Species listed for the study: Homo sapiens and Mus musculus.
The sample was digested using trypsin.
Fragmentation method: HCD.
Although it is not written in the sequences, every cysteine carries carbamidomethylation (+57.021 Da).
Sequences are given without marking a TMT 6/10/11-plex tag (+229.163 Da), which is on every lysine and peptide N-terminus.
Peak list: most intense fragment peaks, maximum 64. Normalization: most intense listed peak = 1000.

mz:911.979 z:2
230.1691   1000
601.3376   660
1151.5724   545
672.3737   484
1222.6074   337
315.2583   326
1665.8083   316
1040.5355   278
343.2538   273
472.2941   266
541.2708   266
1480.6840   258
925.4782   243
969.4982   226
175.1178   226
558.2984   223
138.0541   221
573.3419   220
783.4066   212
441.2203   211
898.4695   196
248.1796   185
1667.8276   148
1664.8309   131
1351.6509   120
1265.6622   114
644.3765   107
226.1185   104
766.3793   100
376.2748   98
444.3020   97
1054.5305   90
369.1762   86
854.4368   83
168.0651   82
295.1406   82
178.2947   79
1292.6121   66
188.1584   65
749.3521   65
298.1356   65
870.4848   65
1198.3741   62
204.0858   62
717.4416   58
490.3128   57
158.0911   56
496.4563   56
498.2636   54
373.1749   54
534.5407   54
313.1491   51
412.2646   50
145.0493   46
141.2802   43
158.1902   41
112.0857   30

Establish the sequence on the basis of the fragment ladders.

A precursor at m/z 911.979 with charge 2+ means a neutral mass of 1821.943 Da.

With water plus a proton (19.018) as the starting point, the y ladder from the C-terminus reads:
y1 175.1178: +156.1000 = R
y(n) 558.2984: +383.1806 = a gap, not read here
y(n) 783.4066: +225.1082 = a gap that fits P + Q (order open)
y(n) 854.4368: +71.0302 = A
y(n) 925.4782: +71.0414 = A
y(n) 1054.5305: +129.0523 = E
y(n) 1151.5724: +97.0419 = P
y(n) 1222.6074: +71.0350 = A
y(n) 1351.6509: +129.0435 = E
y(n) 1480.6840: +129.0331 = E
Last y ion to whole peptide (MH+): 342.27 = L/I with the terminal +229.16

b ladder as read from the N-terminus, with a proton (1.007) as the base:
b1 343.2538: +342.2465 = L/I with the terminal +229.16
b2 472.2941: +129.0403 = E
b3 601.3376: +129.0435 = E
b4 672.3737: +71.0361 = A
b6 898.4695: +226.0958 = a gap that fits E + P (order open)
b7 969.4982: +71.0287 = A
b8 1040.5355: +71.0373 = A
b10 1265.6622: +225.1267 = a gap that fits P + Q (order open)

So far the sequence reads LEEAPEAA{225.1267}{383.1806}R, with masses in place of the unread parts. Read L as L or I.

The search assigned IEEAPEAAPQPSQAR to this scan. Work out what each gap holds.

PQ weighs 225.111, for the gap of 225.1267.
PSQA weighs 383.180, for the gap of 383.1806.
Its calculated mass is 1821.942 Da, and the precursor gives 1821.943.

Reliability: firm
Annotated peaks: 230.1691 tag ion, 601.3376 b3, 1151.5724 y11, 672.3737 b4, 1222.6074 y12, 315.2583 a1, 1040.5355 b8, 343.2538 b1, 472.2941 b2, 541.2708 y5-17, 1480.6840 y14, 925.4782 y9, 969.4982 b7, 175.1178 y1, 558.2984 y5, 573.3419 a3, 783.4066 y7, 898.4695 b6, 1351.6509 y13, 1265.6622 b10, 644.3765 a4, 226.1185 internal PQ, 766.3793 y7-17, 444.3020 a2, 1054.5305 y10, 369.1762 internal APEA, 854.4368 y8, 295.1406 internal QPS-18, 298.1356 internal EAP, 158.0911 y1-17, 313.1491 internal QPS, 112.0857 imm R-17